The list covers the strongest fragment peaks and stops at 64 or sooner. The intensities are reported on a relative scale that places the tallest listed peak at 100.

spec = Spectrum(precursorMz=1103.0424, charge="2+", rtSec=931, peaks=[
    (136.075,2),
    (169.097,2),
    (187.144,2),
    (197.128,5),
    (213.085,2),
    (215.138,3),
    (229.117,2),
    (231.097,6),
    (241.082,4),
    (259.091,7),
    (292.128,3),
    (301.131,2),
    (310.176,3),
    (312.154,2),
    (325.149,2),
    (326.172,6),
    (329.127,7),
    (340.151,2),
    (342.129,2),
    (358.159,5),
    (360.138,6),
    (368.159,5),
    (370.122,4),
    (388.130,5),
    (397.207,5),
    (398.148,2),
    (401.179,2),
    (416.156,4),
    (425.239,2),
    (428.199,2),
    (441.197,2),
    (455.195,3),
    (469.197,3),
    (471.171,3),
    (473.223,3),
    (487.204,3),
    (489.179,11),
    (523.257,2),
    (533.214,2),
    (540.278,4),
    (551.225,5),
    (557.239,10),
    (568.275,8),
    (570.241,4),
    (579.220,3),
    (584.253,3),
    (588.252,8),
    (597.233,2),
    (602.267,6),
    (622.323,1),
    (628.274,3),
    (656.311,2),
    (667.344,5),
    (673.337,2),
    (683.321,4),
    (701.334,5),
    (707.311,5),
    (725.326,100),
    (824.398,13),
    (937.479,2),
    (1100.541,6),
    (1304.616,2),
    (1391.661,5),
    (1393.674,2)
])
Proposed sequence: ITEEEVISGFYLVPAC[Carbamidomethyl]SYK
P(correct): 0.99
Competing matches: none
Molecular formula: C101H153N21O32S | Calculated monoisotopic mass: 2204.0711 Da | Precursor error: -0.4 ppm | Share of listed intensity explained: 79% | Backbone bonds with an ion: 13 of 18 | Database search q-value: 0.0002 | Neutral mass: 2204.070 Da
Labelled peaks: imm. Y (136.075) | internal-PA (169.097) | a2 (187.144) | b2-H2O (197.128) | internal-TE-H2O (213.085) | b2 (215.138) | internal-EV (229.117) | internal-TE (231.097) | internal-EE-H2O (241.082) | internal-EE (259.091) | internal-SGF (292.128) | y2 (310.176) | b3-H2O (326.172) | internal-PAC[Carbamidomethyl] (329.127) | internal-EEV-H2O (340.151) | internal-TEE-H2O (342.129) | internal-EEV (358.159) | internal-TEE (360.138) | internal-GFY (368.159) | y3 (397.207) | internal-PAC[Carbamidomethyl]S (416.156) | internal-SGFY (455.195) | b4 (473.223) | internal-EEEV (487.204) | internal-TEEE (489.179) | y4 (557.239) | internal-PAC[Carbamidomethyl]SY (579.220) | b5-H2O (584.253) | b5 (602.267) | y5 (628.274) | a6 (673.337) | b6-H2O (683.321) | b6 (701.334) | y6-H2O (707.311) | y6 (725.326) | y7 (824.398) | y8 (937.479) | y9 (1100.541) | y12 (1391.661)

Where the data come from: Proteins were subjected to digestion with trypsin. The peptides were measured on Orbitrap Fusion Lumos.